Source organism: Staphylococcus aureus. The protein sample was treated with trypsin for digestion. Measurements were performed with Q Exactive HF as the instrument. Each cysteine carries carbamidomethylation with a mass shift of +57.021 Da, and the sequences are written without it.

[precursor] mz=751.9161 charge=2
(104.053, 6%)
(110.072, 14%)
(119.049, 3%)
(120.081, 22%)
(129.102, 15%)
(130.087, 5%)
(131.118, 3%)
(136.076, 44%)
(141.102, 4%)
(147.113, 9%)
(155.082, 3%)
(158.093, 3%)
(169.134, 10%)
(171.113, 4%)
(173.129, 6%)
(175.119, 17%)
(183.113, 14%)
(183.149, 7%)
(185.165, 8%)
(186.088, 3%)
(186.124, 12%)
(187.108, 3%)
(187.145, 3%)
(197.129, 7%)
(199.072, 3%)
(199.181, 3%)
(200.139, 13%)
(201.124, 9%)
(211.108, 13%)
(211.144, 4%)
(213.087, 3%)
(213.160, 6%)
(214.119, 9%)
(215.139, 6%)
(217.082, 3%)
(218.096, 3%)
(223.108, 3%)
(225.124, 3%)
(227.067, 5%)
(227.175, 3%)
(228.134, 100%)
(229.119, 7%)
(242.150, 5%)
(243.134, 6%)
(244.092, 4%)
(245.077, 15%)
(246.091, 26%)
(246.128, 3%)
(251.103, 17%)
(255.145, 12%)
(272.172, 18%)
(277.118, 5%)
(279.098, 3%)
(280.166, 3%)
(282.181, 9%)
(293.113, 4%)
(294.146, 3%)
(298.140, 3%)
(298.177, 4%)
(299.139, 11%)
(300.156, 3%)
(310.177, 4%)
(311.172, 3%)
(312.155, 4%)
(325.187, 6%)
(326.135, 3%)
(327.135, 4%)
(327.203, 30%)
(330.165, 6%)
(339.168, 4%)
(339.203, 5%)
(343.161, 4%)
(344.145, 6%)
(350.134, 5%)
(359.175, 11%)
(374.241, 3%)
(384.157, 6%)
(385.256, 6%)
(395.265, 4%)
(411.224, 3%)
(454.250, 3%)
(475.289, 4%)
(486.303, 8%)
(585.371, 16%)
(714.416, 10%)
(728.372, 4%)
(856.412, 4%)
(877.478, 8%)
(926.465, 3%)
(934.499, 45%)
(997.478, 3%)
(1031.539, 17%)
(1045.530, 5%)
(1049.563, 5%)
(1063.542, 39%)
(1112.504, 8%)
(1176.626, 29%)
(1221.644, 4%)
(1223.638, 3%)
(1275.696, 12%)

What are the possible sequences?
INVLEGYEVTLPR
Match probability: 99%

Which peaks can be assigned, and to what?
136.076: imm Y, 158.093: y1-NH3, 173.129: int. VT-CO, 175.119: y1, 183.113: int. VT-H2O, 183.149: int. LP-CO, 185.165: int. VL-CO, 186.124: int. NV-CO, 187.145: int. TL-CO, 197.129: int. TL-H2O, 200.139: a2, 201.124: int. VT, 211.108: b2-NH3, 211.144: int. LP, 213.160: int. VL, 214.119: int. NV, 215.139: int. TL, 225.124: int. LE-H2O, 228.134: b2, 229.119: int. EV, 243.134: int. LE, 255.145: y2-NH3, 272.172: y2, 293.113: int. YE, 300.156: int. LEG, 310.177: b3-NH3, 312.155: int. EVT-H2O, 327.203: b3, 330.165: int. EVT, 350.134: int. EGY, 385.256: y3, 486.303: y4, 585.371: y5, 714.416: y6, 877.478: y7, 934.499: y8, 1045.530: y9-H2O, 1063.542: y9, 1176.626: y10, 1275.696: y11